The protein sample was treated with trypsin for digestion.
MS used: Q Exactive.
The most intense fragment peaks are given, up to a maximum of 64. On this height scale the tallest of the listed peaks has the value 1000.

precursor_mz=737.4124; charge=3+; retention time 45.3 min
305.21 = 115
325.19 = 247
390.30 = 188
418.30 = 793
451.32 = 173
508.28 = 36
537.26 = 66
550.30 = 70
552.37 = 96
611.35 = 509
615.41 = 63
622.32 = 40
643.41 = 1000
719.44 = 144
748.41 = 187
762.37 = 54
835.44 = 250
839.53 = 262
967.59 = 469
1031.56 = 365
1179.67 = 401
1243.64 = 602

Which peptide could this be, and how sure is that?
[+304.2071]-LPQPVQPDPVSHC[+57.0215]K[+304.2071] [99%]

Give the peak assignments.
305.21 intact tag | 325.19 int. QPV | 390.30 a1 | 418.30 b1 | 451.32 y1 | 537.26 int. PVQPD | 550.30 int. PQPVQ | 611.35 y2 | 615.41 a3 | 622.32 y8^2 | 643.41 b3 | 748.41 y3 | 835.44 y4 | 839.53 b5 | 967.59 b6 | 1031.56 y6 | 1179.67 b8 | 1243.64 y8

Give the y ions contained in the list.
y1, y2, y3, y4, y6 and y8.

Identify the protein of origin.
Integrin beta-1 (ITGB1, P05556), residues 679 to 692.